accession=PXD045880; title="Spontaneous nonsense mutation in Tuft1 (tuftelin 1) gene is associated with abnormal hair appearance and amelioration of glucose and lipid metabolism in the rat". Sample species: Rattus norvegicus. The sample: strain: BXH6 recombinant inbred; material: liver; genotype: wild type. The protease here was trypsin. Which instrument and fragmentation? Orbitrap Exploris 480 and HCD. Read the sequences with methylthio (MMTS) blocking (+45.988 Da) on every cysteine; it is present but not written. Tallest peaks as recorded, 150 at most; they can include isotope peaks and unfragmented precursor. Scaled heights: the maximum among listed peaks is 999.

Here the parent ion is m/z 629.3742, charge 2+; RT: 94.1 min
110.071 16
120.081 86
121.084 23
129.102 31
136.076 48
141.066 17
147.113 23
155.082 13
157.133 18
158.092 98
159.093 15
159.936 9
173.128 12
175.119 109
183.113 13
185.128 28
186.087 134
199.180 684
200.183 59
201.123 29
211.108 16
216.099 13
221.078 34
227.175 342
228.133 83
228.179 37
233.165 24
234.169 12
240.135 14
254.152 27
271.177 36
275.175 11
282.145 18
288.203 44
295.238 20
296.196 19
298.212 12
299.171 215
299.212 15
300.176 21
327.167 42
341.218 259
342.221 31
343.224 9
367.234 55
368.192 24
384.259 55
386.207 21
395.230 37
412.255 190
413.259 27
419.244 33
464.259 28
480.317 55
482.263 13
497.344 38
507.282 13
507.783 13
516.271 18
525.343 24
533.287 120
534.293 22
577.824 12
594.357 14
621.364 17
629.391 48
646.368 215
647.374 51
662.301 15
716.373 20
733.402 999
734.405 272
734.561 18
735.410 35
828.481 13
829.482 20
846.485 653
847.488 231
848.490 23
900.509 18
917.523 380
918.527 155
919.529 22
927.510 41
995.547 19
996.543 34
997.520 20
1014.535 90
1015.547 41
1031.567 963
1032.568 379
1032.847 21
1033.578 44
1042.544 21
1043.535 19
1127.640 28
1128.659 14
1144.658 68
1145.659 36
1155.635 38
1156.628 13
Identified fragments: 175.12 (y1 +R), 288.20 (y2 +I), 419.24 (y3 +M), 533.29 (y4 +N), 646.37 (y5 +L), 733.40 (y6 +S), 846.49 (y7 +L), 917.52 (y8 +A), 1031.57 (y9 +N), 1144.66 (y10 +L), 227.18 (b2 +LL), 341.22 (b3 +N), 412.26 (b4 +A), 525.34 (b5 +L), 158.09 (y1-NH3), 271.18 (y2-NH3), 716.37 (y6-NH3), 828.48 (y7-H2O), 1014.54 (y9-NH3), 507.28 (y9-H2O^2), 395.23 (b4-NH3), 594.36 (b6-H2O), 199.18 (a2), 384.26 (a4), 497.34 (a5), 157.13 (internal-AL-CO), 173.13 (internal-LS-CO), 183.11 (internal-LS-H2O), 185.13 (internal-AL), 186.09 (internal-NA), 201.12 (internal-LS), 228.13 (internal-LN), 299.17 (internal-LNA), 159.09 (y1-NH3 M+1), 200.18 (a2 M+1), 228.18 (b2 M+1), 300.18 (internal-LNA M+1), 342.22 (b3 M+1), 343.22 (b3 M+2), 413.26 (b4 M+1), 507.78 (y9-H2O^2 M+1), 534.29 (y4 M+1), 647.37 (y5 M+1), 734.41 (y6 M+1), 735.41 (y6 M+2), 847.49 (y7 M+1), 848.49 (y7 M+2), 918.53 (y8 M+1), 919.53 (y8 M+2), 1015.55 (y9-NH3 M+1), 1032.57 (y9 M+1), 1033.58 (y9 M+2), 1145.66 (y10 M+1)
Proposed sequence: LLNALSLNMIR
Conf.: 99%
Modifications: none; Molecular formula: C55H100N16O15S; Theoretical neutral mass: 1256.7275 Da; Precursor error: +5.1 ppm; Intensity explained: 87%; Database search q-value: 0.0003; Organism: Rattus norvegicus; Neutral mass: 1256.734 Da; Stretches of unproven order: none